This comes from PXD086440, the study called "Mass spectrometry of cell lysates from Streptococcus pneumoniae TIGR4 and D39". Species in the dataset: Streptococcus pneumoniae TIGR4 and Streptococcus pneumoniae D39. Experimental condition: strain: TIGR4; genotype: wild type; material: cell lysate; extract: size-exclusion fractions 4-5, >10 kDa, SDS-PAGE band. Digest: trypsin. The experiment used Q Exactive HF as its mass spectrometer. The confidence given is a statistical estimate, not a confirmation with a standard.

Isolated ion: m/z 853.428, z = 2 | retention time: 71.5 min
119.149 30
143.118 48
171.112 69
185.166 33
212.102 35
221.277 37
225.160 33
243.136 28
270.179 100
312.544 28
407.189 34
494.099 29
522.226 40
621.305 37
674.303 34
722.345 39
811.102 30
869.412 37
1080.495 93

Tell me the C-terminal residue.
Lysine, written K.

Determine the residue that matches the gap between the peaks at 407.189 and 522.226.
Observed difference: 115.037. Matching residue: aspartate (D). Residue mass: 115.027.

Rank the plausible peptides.
#1 GIVIENPNFTVDMEK (99%)

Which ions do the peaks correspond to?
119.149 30 none
143.118 48 a2
171.112 69 b2
185.166 33 none
212.102 35 internal NP
221.277 37 none
225.160 33 none
243.136 28 none
270.179 100 b3
312.544 28 none
407.189 34 y3
494.099 29 none
522.226 40 y4
621.305 37 none
674.303 34 none
722.345 39 y6
811.102 30 none
869.412 37 y7
1080.495 93 y9

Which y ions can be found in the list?
y3, y4, y6, y7 and y9.

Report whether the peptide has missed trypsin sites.
There are none.

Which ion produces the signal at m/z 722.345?
m/z 722.345 corresponds to y6, i.e. the last 6 residues (TVDMEK), charge 1+.

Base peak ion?
That peak, m/z 270.179, is b3: the first 3 residues (GIV), charge 1+.